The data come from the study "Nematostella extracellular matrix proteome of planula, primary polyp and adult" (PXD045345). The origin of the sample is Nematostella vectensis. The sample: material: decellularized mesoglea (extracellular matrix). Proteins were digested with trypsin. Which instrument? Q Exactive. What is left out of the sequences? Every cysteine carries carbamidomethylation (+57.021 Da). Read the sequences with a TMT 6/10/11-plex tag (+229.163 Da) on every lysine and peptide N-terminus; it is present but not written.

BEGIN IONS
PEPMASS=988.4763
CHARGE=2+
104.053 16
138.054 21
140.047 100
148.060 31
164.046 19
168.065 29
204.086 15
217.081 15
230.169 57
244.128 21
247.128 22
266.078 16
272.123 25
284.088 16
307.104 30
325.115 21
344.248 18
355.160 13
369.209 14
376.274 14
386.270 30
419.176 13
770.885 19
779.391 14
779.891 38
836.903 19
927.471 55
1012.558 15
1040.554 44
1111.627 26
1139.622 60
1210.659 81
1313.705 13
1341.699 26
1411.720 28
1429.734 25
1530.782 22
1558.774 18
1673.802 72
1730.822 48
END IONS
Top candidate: RPGEEEIVAMSEDGVE, probability 99%
Modifications: only the fixed ones; Elemental formula: C79[13C]4H135N20[15N]O32S; Monoisotopic mass: 1974.9407 Da; Precursor error: -1.4 ppm; Bonds covered: 10 of 15; From protein: Calponin-homology (CH) domain-containing protein (NEMVEDRAFT_v1g239614, A7RNL3); Location: 2869-2884; Taxon: Nematostella vectensis; Peptide ends: one end was not made by the enzyme
Matched peaks: 104.053 -> imm M; 148.060 -> y1; 230.169 -> whole tag; 247.128 -> y2; 272.123 -> int. DGV; 386.270 -> b1; 419.176 -> y4; 779.391 -> b12^2; 836.903 -> b13^2; 927.471 -> b6; 1012.558 -> a7; 1040.554 -> b7; 1111.627 -> a8; 1139.622 -> b8; 1210.659 -> b9; 1313.705 -> a10; 1341.699 -> b10